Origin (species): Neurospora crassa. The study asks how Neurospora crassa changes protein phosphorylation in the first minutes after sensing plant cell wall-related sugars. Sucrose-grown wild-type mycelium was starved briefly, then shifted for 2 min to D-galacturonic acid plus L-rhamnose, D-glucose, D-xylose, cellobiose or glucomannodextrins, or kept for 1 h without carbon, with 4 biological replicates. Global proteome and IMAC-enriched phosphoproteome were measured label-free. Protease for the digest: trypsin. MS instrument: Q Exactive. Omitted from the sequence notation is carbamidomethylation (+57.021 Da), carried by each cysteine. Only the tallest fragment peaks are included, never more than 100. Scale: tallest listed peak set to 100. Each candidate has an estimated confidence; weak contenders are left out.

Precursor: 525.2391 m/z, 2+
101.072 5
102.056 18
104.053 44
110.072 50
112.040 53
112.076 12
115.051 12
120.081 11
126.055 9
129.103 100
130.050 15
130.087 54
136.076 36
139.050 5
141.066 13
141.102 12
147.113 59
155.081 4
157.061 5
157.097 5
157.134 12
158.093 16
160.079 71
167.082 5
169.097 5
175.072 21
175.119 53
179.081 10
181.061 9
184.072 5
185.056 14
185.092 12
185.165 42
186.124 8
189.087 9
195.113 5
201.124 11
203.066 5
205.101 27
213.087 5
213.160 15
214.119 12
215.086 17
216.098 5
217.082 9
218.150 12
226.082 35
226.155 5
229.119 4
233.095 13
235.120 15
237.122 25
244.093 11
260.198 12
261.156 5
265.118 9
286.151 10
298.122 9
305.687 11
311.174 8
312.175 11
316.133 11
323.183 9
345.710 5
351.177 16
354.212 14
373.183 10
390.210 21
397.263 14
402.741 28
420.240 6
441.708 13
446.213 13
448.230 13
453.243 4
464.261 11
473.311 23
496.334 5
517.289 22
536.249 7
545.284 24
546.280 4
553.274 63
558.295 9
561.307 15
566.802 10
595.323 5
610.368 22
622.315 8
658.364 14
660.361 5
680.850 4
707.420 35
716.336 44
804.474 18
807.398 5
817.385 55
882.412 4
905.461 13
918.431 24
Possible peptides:
1. MTTYYSQR (99%)
Calculated mass: 1048.4648 Da; Share of listed intensity explained: 26%; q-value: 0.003; Source protein: 12-oxophytodienoate reductase 1 (mig-3, Q7RWB4); Position in protein: 47-54; Precursor neutral mass: 1048.464 Da; Order not shown by the fragments: S6-Q7
Annotation: 101.072 is imm Q | 104.053 is imm M | 136.076 is imm Y | 158.093 is y1-NH3 | 175.119 is y1 | 205.101 is a2 | 215.086 is b2-H2O | 233.095 is b2 | 286.151 is y2-NH3 | 316.133 is b3-H2O | 373.183 is y3-NH3 | 390.210 is y3 | 536.249 is y4-NH3 | 553.274 is y4 | 716.336 is y5 | 817.385 is y6 | 918.431 is y7